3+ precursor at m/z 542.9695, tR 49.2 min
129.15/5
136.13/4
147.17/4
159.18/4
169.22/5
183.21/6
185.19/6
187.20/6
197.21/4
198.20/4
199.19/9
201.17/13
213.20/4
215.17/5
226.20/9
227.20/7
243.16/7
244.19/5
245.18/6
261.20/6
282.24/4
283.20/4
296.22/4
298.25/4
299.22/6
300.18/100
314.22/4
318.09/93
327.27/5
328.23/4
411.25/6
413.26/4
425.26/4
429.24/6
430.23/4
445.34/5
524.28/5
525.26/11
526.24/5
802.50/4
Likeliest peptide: EALEIGLVDELALNK
Confidence: 90%
Precursor error: -0.6 ppm; Explained intensity: 15%; Bonds covered: 6 of 14; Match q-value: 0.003; Residues the ladder does not order: E1-A2, E4-V8, D9-L11, A12-L13
Matched peaks:
129.15  y1-H2O
147.17  y1
183.21  b2-H2O
201.17  b2
243.16  y2-H2O
261.20  y2
296.22  b3-H2O
314.22  b3
425.26  b4-H2O
445.34  y4
802.50  y7

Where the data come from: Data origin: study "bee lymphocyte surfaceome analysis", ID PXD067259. The sample was sourced from Apis mellifera. Conditions of this sample: material: hemocytes; extract: cell-surface tryptic shaving peptides. Proteolysis: trypsin. Tandem mass spectra were obtained on Orbitrap Exploris 240 by means of HCD fragmentation. Fragment m/z values are accurate only to about 0.5.